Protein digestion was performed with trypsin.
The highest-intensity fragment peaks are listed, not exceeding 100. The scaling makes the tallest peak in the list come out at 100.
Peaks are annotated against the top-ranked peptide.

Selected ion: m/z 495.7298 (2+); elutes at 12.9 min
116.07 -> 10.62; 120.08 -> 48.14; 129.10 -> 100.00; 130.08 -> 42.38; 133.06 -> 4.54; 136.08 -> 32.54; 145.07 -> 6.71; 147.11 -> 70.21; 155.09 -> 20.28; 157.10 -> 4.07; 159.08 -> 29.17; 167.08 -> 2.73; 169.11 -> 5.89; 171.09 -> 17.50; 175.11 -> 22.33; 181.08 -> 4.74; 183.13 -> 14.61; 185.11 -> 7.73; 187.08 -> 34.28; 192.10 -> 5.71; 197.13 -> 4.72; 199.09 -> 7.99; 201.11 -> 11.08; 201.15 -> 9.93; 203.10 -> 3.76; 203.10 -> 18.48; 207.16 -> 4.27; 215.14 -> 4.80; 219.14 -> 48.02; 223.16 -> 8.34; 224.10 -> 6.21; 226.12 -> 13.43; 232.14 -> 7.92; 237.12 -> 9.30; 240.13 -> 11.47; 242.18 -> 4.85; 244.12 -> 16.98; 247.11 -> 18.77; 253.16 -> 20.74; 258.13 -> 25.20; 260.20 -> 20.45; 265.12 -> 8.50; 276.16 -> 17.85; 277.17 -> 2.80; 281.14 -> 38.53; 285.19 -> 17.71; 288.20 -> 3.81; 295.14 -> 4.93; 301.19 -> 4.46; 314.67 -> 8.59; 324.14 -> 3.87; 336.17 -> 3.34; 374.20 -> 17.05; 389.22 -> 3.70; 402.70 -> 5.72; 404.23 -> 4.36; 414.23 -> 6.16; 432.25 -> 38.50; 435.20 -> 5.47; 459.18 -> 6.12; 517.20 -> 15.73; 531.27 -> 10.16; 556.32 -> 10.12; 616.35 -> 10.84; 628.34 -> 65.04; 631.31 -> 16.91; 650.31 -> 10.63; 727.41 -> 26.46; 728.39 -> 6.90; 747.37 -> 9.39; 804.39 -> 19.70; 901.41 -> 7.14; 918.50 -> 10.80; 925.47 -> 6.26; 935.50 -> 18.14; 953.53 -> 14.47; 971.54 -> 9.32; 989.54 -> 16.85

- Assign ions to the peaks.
  y1 (147.11), a2 (159.08), y2 (276.16), y7²⁺ (402.70), y4-H2O (414.23), y4 (432.25), y5 (650.31), y6 (747.37), y7 (804.39), y8-H2O (901.41)

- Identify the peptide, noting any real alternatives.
  ADGPW(diox)GVEK (highly likely)

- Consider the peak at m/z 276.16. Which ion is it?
  The signal at m/z 276.16 is annotated y2: the last 2 residues (EK), charge 1+.

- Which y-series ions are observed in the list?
  y1, y2, y4, y5, y6 and y7.

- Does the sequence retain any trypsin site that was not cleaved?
  No, none.

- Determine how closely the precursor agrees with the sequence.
  The calculated m/z comes out at 495.7300, for an error of -0.4 ppm.